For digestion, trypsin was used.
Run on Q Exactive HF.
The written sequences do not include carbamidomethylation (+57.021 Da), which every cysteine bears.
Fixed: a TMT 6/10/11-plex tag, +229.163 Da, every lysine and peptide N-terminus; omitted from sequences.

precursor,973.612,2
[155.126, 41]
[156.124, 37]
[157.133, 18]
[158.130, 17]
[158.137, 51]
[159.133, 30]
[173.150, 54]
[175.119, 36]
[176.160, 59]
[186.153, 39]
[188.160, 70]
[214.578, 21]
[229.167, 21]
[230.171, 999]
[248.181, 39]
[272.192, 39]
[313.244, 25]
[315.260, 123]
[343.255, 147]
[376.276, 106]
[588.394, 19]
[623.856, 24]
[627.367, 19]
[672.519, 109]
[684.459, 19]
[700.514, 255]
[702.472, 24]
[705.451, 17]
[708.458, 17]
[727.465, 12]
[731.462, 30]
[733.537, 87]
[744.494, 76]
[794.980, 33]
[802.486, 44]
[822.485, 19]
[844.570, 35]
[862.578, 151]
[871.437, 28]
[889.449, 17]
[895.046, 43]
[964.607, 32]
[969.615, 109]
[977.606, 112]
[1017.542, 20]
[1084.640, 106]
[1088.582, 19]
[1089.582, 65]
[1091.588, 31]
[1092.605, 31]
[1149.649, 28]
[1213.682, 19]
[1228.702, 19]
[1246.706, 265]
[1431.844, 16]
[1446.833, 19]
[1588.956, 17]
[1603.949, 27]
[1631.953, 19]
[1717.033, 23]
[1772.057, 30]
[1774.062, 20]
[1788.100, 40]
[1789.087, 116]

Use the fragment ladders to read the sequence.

A neutral mass of 1945.209 Da follows from the precursor at m/z 973.612 with charge 2+.

y ladder as read from the C-terminus, with water plus a proton (19.018) as the base:
y1 376.276: +357.258 = K(+229.16)
y2 733.537: +357.261 = K(+229.16)
y3 862.578: +129.041 = E
y4 977.606: +115.028 = D
y6 1149.649: +172.043 = possibly D + G
y7 1246.706: +97.057 = P
From the last y ion up to MH+: 699.51 = possibly K(+229.16) + L/I, after taking off the terminal +229.16

b series | from N-terminus | start H+ (1.007):
b1 343.255: +342.248 = L/I with the terminal +229.16
b2 700.514: +357.259 = K(+229.16)
b ion 969.615: +269.101 = unidentified residues
b ion 1084.640: +115.025 = D
b ion 1213.682: +129.042 = E
Beyond the last b ion, up to the whole peptide (MH+, less water): 714.52 = perhaps K(+229.16) + K(+229.16)

Result: LKP(172.043 Da)DEKK, incomplete where a mass is shown. Mass does not tell L from I, so L stands for either.

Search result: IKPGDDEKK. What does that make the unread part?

- GD: calculated 172.048, observed 172.043
Its calculated mass is 1945.202 Da, and the precursor gives 1945.209.

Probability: 0.99
What each peak is: 376.28: y1+, 733.54: y2+, 862.58: y3+, 977.61: y4+, 1149.65: y6+, 1246.71: y7+, 623.86: y7++, 802.49: y8++, 343.26: b1+, 700.51: b2+, 969.62: b5+, 1084.64: b6+, 1213.68: b7+, 844.57: y3-H2O+, 1228.70: y7-H2O+, 315.26: a1+, 672.52: a2+, 964.61: precursor-H2O++, 627.37: internal KPGD, 871.44: internal PGDDEK, 230.17: tag ion